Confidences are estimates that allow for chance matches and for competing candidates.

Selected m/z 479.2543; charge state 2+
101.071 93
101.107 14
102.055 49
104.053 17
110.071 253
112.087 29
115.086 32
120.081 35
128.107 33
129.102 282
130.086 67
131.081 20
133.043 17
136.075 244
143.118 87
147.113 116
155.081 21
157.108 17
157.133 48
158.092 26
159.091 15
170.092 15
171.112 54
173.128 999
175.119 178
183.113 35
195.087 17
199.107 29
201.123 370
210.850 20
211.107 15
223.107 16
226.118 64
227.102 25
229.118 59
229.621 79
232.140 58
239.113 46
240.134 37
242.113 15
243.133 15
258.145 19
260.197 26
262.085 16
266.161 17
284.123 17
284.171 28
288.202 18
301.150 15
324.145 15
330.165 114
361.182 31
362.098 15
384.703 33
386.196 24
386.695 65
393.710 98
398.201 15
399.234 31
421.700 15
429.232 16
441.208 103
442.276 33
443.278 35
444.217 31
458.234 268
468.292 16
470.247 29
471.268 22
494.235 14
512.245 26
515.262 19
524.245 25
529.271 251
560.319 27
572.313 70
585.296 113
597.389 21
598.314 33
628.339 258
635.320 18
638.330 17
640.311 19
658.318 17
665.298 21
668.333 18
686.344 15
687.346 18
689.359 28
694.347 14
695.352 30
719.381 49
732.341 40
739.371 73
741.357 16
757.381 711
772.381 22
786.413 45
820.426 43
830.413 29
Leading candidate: TVEVAPGER
Reliability: high
Modified residues: none
Molecular formula: C40H68N12O15
Theoretical neutral mass: 956.4927 Da
Share of listed intensity explained: 57%
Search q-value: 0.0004
Protein match: Alpha-aminoadipic semialdehyde synthase, mitochondrial-like (LOC116286530, A0A6P8GZJ6)
Explained peaks: 102.055 immonium E, 112.087 immonium R-NH3, 143.118 internal VA-CO, 155.081 internal PG, 157.108 y1-H2O, 158.092 y1-NH3, 171.112 internal VA, 173.128 a2, 175.119 y1, 183.113 b2-H2O, 201.123 b2, 211.107 internal VE-H2O, 226.118 internal APG, 229.118 internal VE, 229.621 y4²⁺, 284.123 internal PGE, 330.165 b3, 361.182 y3, 429.232 b4, 441.208 y4-NH3, 458.234 y4, 470.247 parent-H2O²⁺, 512.245 y5-NH3, 529.271 y5, 628.339 y6, 739.371 y7-H2O, 757.381 y7

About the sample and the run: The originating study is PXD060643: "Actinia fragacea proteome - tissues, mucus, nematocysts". Sample: Actinia fragacea. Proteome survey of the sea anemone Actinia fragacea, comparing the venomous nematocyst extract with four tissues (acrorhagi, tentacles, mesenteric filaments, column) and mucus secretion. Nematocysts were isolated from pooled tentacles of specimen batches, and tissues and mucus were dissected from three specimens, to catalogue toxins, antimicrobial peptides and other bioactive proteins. Experimental condition: material: nematocysts; extract: SDT buffer protein extract, trypsin digest. Cleavage enzyme: trypsin. MS instrument: Q Exactive HF.